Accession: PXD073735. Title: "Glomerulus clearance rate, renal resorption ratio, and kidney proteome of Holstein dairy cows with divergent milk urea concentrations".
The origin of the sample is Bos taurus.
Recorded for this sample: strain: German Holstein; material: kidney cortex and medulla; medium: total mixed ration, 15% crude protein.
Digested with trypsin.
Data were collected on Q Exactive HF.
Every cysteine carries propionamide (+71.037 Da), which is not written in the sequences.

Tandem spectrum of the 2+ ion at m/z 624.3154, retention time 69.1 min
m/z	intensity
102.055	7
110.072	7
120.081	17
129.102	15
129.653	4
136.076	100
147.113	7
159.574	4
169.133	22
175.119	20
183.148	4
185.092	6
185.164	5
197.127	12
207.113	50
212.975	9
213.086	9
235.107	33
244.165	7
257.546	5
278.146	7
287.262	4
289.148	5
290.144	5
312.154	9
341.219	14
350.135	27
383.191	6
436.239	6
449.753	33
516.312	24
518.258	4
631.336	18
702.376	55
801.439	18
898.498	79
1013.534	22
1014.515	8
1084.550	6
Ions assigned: 175.12 = y1; 290.14 = y2; 516.31 = y4; 631.34 = y5; 702.38 = y6; 801.44 = y7; 898.50 = y8; 449.75 = y8²⁺; 1013.53 = y9; 1084.55 = y10; 235.11 = b2; 350.14 = b3; 207.11 = a2; 169.13 = int(PV-CO); 185.09 = int(DP-CO); 197.13 = int(PV); 213.09 = int(DP); 312.15 = int(DPV); 383.19 = int(ADPV); 136.08 = immonium Y
Match: YADPVADLLDR, 0.99
Modifications: none
Chemical formula: C55H86N14O19
Monoisotopic mass: 1246.6194 Da
Precursor error: -2.5 ppm
Bond coverage: 9 of 10
Precursor neutral mass: 1246.616 Da